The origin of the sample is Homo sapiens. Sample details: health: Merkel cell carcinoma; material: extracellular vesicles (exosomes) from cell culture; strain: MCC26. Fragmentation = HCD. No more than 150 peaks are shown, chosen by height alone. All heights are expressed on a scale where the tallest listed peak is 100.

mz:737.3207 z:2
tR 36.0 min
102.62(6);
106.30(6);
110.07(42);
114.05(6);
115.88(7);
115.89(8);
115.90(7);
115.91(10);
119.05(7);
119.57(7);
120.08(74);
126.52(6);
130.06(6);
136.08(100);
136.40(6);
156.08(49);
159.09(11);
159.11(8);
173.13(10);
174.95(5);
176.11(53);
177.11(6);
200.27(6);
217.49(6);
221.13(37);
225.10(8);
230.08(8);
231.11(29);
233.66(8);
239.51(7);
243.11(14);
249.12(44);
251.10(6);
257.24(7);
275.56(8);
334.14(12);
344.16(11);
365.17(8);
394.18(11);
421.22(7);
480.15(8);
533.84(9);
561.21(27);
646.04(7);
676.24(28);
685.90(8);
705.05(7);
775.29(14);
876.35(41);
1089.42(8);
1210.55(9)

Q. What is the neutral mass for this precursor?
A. The value is 1472.627 Da, the product of (m/z − 1.00728) and 2.

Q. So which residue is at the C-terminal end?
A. Histidine (H)

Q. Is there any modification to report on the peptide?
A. Yes, as follows: carbamidomethylation on C10.

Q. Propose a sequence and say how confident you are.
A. FTYSVTVDGC(cam)TSH
How sure: 99%

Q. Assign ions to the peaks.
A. 110.07 (imm(H)); 120.08 (imm(F)); 136.08 (imm(Y)); 156.08 (y(1)); 221.13 (a(2)); 225.10 (y(2)-H2O); 231.11 (b(2)-H2O); 243.11 (y(2)); 249.12 (b(2)); 251.10 (internal YS); 344.16 (y(3)); 394.18 (b(3)-H2O); 561.21 (y(5)); 676.24 (y(6)); 775.29 (y(7)); 876.35 (y(8))

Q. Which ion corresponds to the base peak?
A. The annotation at m/z 136.08 is imm(Y), which stands for the immonium ion of tyrosine.

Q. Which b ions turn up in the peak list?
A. b2.

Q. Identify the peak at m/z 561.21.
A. The ion y(5) gives the peak at m/z 561.21; it corresponds to the last 5 residues (GCTSH), charge 1+.